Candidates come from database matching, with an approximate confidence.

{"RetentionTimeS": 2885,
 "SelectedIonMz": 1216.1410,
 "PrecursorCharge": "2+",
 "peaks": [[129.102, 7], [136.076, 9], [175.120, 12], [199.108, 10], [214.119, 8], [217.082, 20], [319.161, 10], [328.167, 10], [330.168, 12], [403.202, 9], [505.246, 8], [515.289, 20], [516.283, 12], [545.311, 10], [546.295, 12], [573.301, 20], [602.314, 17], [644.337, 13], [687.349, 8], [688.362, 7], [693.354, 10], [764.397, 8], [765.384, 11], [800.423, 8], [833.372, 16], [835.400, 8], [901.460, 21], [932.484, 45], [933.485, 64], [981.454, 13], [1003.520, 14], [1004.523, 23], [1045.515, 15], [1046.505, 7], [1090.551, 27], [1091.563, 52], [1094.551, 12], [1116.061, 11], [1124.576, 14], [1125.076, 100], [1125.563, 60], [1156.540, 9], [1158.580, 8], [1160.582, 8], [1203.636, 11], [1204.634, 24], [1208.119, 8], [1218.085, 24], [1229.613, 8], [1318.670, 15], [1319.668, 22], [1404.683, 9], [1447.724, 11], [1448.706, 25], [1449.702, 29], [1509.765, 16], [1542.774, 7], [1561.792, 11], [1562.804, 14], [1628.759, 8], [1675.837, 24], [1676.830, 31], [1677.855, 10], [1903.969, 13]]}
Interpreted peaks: y1+ +R 175.12 | y4+ +EIE 546.30 | y5+ +F 693.35 | y6+ +A 764.40 | y8+ +PA 932.48 | y9+ +A 1003.52 | y10+ +S 1090.55 | y11+ +I 1203.64 | y11++ 602.31 | y12+ +D 1318.67 | y13+ +E 1447.72 | b7+ 644.34 | y14-H2O+ 1542.77 | y12+ isotope 1319.67
Top candidate: IAPTFGGINLEDISAPAAFEIER (confidence 90%)
Modified residues: none | Elemental formula: C110H171N27O35 | Calculated mass: 2430.2431 Da | Backbone bonds with an ion: 11 of 22 | Protein match: Malic protein NAD-binding protein (Celly_1875, F0RCK1) | Species: Cellulophaga lytica | Termini: one end was not made by the enzyme

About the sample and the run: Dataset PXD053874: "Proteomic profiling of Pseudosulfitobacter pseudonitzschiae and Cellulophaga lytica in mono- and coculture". The study's record names Cellulophaga lytica and Pseudosulfitobacter pseudonitzschiae. Sample details: material: cells from agar colonies; medium: RMAR agar (1.2% agar). Enzyme used for proteolysis: trypsin. Fragmentation was carried out by HCD, with Orbitrap Exploris 480 as the instrument.